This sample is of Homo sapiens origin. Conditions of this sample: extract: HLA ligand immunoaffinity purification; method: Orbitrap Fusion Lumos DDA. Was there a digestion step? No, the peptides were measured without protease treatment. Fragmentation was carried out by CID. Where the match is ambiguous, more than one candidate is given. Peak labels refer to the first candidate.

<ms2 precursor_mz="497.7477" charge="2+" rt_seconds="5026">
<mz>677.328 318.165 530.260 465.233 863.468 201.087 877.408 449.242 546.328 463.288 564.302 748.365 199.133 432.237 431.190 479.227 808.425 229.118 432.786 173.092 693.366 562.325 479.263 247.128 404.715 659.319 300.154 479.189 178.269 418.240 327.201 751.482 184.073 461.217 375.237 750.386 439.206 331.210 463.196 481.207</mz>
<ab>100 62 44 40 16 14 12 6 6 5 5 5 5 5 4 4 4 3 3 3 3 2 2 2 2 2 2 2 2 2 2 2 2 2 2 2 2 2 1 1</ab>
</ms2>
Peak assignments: 173.092 -> AE-CO internal | 201.087 -> AE internal | 229.118 -> y2-H2O | 247.128 -> y2 | 300.154 -> y3-H2O | 318.165 -> y3 | 431.190 -> b4 | 465.233 -> y4 | 530.260 -> b5 | 564.302 -> y5 | 659.319 -> b6-H2O | 677.328 -> b6 | 693.366 -> y6-H2O | 748.365 -> b7 | 808.425 -> y7 | 877.408 -> b8
First choice: DAPFVFAEV
Assignment confidence: 99%
Formula: C48H67N9O14
Calculated mass: 993.4807 Da
Precursor mass error: +0.1 ppm
Bond coverage: 6 of 8
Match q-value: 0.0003
Measured neutral mass: 993.481 Da
Order not fixed by the main ion series: D1-A2, P3-F4